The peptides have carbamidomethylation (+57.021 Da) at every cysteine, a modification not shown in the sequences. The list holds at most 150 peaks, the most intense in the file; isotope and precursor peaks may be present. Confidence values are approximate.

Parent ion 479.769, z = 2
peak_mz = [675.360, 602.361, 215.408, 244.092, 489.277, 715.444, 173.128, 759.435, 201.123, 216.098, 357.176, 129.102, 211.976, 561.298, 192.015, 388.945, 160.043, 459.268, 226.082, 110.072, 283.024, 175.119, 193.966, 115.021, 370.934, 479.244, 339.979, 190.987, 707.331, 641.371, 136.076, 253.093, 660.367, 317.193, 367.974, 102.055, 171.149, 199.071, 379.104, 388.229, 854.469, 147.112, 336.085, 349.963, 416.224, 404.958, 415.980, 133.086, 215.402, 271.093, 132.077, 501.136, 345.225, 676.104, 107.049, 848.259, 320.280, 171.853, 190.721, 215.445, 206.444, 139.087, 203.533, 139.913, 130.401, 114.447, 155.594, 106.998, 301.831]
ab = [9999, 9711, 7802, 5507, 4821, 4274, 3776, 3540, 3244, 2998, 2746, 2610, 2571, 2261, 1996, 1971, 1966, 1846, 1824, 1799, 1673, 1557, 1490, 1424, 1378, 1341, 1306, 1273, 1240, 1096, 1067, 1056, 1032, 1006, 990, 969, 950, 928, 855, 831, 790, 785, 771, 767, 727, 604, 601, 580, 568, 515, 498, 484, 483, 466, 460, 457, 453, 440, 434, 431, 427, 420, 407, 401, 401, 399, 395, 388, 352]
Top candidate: NEILTAAAR
Match confidence: 0.99
Formula: C40H71N13O14
Monoisotopic mass: 957.5243 Da
From protein: Flotillin family inner membrane protein sll1021 (sll1021, P72929)
Protein positions: 165-173
Species: Synechocystis sp.
Residues the ladder does not order: N1-E2
Explained peaks:
mz,ion
602.361,y6
244.092,b2
489.277,y5
715.444,y7
216.098,a2
357.176,b3
226.082,b2-H2O
175.119,y1
317.193,y3
102.055,immonium E
388.229,y4

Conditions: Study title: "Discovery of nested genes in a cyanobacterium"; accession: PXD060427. The sample material stems from Synechocystis sp. PCC 6803. Proteins were proteolysed with trypsin. Instrument = Q Exactive HF. Fragments with a clear isotope pattern were recalculated as singly charged ions.